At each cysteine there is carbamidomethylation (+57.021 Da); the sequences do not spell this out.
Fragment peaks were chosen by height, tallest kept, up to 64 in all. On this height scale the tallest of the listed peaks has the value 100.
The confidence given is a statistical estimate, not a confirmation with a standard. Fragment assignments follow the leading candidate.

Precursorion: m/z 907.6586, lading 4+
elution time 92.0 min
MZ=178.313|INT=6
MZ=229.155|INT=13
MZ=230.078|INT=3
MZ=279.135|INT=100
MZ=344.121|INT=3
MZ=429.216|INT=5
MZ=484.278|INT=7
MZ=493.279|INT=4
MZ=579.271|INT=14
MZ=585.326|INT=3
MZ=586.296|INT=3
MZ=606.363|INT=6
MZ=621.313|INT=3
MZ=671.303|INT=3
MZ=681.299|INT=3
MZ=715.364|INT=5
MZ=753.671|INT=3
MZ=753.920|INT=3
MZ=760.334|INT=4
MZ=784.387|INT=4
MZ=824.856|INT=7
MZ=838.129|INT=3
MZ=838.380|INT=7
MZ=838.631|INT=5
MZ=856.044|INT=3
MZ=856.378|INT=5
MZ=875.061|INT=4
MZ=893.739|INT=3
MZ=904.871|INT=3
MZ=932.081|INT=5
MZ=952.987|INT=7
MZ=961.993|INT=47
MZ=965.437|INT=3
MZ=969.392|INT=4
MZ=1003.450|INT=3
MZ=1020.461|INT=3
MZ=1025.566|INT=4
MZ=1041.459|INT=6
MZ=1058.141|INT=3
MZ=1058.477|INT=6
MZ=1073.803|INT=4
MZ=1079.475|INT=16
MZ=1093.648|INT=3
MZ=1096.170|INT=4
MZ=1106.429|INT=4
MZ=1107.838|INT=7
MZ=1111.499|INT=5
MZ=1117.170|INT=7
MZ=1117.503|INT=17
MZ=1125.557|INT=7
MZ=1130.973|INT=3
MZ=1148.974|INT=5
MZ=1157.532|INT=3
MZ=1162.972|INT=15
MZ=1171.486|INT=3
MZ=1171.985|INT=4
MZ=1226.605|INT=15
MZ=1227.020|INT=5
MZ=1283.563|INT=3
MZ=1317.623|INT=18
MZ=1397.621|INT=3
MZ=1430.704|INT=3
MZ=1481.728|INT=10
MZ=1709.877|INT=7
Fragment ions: 230.078 = int. ND; 279.135 = y2; 344.121 = int. NDN; 429.216 = b8(2+); 579.271 = b12(2+); 586.296 = b6; 681.299 = b14(2+); 760.334 = b16(2+); 824.856 = b17(2+); 856.044 = b24(3+); 856.378 = b24(3+) M+1; 893.739 = b25(3+); 904.871 = b18(2+); 932.081 = b26(3+); 969.392 = b19(2+); 1041.459 = b29(3+); 1079.475 = b30(3+); 1106.429 = b21(2+); 1117.170 = b31(3+); 1117.503 = b31(3+) M+1; 1157.532 = b12; 1162.972 = b22(2+); 1227.020 = b23(2+); 1283.563 = b24(2+); 1397.621 = b26(2+)
Matches:
1. AVRGSDRDGGADGM(+15.99)SAECECNIKILDVNDNIPY: secure
Monoisotopic mass: 3626.6036 Da; Error: +0.5 ppm; Explained intensity: 49%; Backbone bonds with an ion: 17 of 32; From protein: Desmoglein-1 (DSG1, Q02413); Protein's organism: Homo sapiens; Observed mass: 3626.605 Da; Order not shown by the fragments: A1-D6, R7-D8, G9-D12, G13-M14, S15-A16, C20-N21, V27-D29, P32-Y33

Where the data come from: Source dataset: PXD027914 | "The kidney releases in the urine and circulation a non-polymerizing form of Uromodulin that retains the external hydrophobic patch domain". Organism of origin: Homo sapiens. Sample conditions: method: Orbitrap Fusion Lumos, chymotrypsin digest, EThcD. Proteins were proteolysed with chymotrypsin. Fragmentation method: HCD.